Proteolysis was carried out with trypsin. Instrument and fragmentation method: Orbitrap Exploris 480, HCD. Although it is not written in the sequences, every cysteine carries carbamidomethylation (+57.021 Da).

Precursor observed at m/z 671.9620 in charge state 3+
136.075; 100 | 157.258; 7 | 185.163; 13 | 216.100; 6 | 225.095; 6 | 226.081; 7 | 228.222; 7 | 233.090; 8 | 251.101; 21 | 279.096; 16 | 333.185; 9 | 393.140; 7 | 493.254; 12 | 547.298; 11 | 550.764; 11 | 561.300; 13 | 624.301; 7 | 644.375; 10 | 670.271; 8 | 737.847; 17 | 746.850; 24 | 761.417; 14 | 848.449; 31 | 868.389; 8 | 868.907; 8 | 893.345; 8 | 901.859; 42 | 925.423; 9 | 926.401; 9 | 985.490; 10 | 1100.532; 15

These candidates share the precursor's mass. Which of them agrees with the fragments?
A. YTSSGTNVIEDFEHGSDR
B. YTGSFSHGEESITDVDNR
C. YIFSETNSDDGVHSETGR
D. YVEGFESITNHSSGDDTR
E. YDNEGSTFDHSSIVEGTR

E (YDNEGSTFDHSSIVEGTR). Matching b and y ions: 0 for A, 0 for B, 1 for C, 1 for D and 13 for E.

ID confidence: almost certain
Annotation: 136.075: imm(Y), 251.101: a2+, 279.096: b2+, 333.185: y3+, 393.140: b3+, 493.254: y9++, 550.764: y10++, 561.300: y5+, 624.301: y11++, 737.847: y14-H2O++, 746.850: y14++, 761.417: y7+, 848.449: y8+, 868.389: y16++, 985.490: y9+, 1100.532: y10+